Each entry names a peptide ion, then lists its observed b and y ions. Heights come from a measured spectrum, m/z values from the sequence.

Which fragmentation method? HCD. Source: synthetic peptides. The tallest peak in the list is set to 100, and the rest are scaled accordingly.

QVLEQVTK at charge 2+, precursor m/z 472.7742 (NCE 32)
147.113 26 = y1
228.134 16 = b2
248.160 42 = y2
347.229 21 = y3
359.211 9 = y6^2+
470.261 9 = b4
475.287 36 = y4
598.320 2 = b5
604.330 67 = y5
717.414 100 = y6
816.483 10 = y7

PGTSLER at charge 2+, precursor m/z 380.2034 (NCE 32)
155.081 17 = b2
175.119 26 = y1
256.129 3 = b3
304.162 4 = y2
343.161 1 = b4
417.246 7 = y3
504.278 20 = y4
605.325 28 = y5
662.347 100 = y6

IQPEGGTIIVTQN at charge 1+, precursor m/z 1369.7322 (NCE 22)
242.150 1 = b2
261.119 1 = y2
362.167 2 = y3
461.235 1 = y4
574.320 6 = y5
582.288 1 = b6
683.336 5 = b7
687.404 4 = y6
788.451 2 = y7
796.420 29 = b8
845.473 2 = y8
902.494 7 = y9
909.504 46 = b9
1008.572 73 = b10
1109.620 20 = b11
1128.589 100 = y11
1237.679 26 = b12
1256.648 2 = y12

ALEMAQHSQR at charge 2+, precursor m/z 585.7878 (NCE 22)
175.119 54 = y1
185.128 45 = b2
390.210 76 = y3
429.206 98 = y7^2+
493.727 100 = y8^2+
527.268 71 = y4
655.327 44 = y5
726.364 76 = y6
781.366 36 = b7
986.447 61 = y8

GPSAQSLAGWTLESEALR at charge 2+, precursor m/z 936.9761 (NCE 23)
155.081 3 = b2
175.119 16 = y1
242.114 7 = b3
288.203 9 = y2
313.151 13 = b4
359.240 13 = y3
441.209 35 = b5
488.283 8 = y4
528.241 14 = b6
575.315 28 = y5
641.325 38 = b7
704.357 25 = y6
712.362 48 = b8
769.384 16 = b9
780.904 6 = y14^2+
816.423 5 = y15^2+
817.441 27 = y7
859.939 1 = y16^2+
908.465 5 = y17^2+
918.489 70 = y8
955.463 24 = b10
1056.511 7 = b11
1104.568 28 = y9
1161.590 100 = y10
1169.595 5 = b12
1232.627 70 = y11
1298.638 4 = b13
1345.711 17 = y12
1432.743 26 = y13
1514.712 2 = b15
1560.802 7 = y14
1585.749 1 = b16
1698.833 1 = b17
1718.871 1 = y16